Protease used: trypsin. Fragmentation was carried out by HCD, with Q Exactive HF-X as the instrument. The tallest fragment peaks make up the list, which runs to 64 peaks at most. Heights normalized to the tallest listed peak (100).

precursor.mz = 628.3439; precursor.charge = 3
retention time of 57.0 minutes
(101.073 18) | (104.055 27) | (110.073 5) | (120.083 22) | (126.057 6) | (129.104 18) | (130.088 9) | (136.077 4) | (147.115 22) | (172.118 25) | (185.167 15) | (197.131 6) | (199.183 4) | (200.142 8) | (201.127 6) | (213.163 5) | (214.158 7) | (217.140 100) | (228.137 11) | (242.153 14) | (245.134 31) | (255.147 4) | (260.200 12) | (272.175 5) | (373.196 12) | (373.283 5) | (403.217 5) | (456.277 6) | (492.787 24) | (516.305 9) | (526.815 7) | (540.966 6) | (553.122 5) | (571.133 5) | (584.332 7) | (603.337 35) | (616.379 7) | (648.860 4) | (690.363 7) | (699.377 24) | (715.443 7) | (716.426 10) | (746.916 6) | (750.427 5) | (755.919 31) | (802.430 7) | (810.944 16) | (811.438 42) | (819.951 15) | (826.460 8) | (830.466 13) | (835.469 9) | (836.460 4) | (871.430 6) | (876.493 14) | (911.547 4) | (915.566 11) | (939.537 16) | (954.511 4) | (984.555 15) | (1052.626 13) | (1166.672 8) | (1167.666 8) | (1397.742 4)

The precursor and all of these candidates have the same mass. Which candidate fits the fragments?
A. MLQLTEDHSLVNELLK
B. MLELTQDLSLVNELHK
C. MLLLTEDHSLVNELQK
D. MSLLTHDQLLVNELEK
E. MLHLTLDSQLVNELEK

Selected: A, MLQLTEDHSLVNELLK. b and y ions that find a matching peak: 15 for A, 8 for B, 4 for C, 2 for D and 4 for E.

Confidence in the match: very high
Peak assignments:
ion	m/z
immonium Q	101.07
immonium M	104.06
immonium H	110.07
y1-H2O	129.10
y1-NH3	130.09
y1	147.12
internal LV-CO	185.17
internal SL	201.13
internal LV	213.16
internal LQ-CO	214.16
a2	217.14
internal LQ	242.15
b2	245.13
y2	260.20
b3	373.20
y3	373.28
y9(2+)	526.82
y10(2+)	584.33
y5	616.38
y11(2+)	648.86
y12-H2O(2+)	690.36
y12(2+)	699.38
y6	715.44
y13-H2O(2+)	746.92
y13(2+)	755.92
y14-H2O(2+)	810.94
y14-NH3(2+)	811.44
y14(2+)	819.95
y15(2+)	876.49
y8	915.57
y9	1052.63
y10	1167.67
y12	1397.74